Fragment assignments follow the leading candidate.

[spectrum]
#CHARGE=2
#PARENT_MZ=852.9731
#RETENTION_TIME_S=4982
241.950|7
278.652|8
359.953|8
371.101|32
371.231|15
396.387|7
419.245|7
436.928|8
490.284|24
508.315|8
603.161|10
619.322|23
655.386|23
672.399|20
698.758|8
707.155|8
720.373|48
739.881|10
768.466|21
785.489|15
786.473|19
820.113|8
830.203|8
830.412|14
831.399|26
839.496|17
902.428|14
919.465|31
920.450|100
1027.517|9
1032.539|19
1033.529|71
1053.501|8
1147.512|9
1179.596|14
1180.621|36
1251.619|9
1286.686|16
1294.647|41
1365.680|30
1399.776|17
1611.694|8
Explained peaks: 419.245 -> y3 | 490.284 -> y4 | 508.315 -> b5-NH3 | 619.322 -> y5 | 655.386 -> b6-NH3 | 672.399 -> b6 | 720.373 -> y6 | 739.881 -> y13++ | 768.466 -> b7-NH3 | 785.489 -> b7 | 831.399 -> y7-H2O | 839.496 -> b8-NH3 | 902.428 -> y8-H2O | 920.450 -> y8 | 1033.529 -> y9 | 1180.621 -> y10 | 1286.686 -> b12 | 1294.647 -> y11 | 1365.680 -> y12 | 1399.776 -> b13
Top hit: ILLANFLAQ[+0.9840]TEALMR
Chance of being right: 75%

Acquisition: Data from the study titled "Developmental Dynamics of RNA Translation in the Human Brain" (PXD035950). Sample species: Homo sapiens. Experimental condition: material: cerebral cortex; time: adult. Protease used: trypsin. Instrument: LTQ Orbitrap Velos, CID.